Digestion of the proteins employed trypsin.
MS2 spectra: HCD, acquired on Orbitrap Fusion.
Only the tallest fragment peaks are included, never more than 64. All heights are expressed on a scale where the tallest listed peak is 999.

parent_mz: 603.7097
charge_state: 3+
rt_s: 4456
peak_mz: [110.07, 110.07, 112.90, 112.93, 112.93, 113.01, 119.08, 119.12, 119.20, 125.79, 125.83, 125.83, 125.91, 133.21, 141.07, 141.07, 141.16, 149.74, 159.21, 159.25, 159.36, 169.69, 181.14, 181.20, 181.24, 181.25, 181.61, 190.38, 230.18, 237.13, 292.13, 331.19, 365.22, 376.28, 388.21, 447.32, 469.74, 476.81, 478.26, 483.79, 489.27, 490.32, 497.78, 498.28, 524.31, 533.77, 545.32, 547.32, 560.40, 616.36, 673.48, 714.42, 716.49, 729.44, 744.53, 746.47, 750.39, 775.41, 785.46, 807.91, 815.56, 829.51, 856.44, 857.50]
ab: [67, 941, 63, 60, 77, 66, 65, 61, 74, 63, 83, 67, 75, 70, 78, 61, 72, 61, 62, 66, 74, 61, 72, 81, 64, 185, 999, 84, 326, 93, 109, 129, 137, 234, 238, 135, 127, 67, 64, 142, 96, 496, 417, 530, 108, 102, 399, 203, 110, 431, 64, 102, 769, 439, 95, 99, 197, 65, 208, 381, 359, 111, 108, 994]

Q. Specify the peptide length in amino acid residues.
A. The peptide has 12 residues.

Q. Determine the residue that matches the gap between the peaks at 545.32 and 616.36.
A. With a residue mass of 71.04, alanine (A) matches the gap of 71.04.

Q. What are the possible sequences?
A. {"(tmt)-SIDALQHVLINK(tmt)": 0.99}

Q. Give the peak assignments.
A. 857.50 -> b6, 110.07 -> Imm-H, 716.49 -> y4, 490.32 -> y2, 729.44 -> b5, 616.36 -> b4, 497.78 -> b7^2+, 545.32 -> b3, 815.56 -> y5, 376.28 -> y1, 547.32 -> b8^2+, 829.51 -> a6, 489.27 -> b7-NH3^2+, 237.13 -> int(HV), 476.81 -> y6^2+

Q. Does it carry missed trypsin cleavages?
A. None.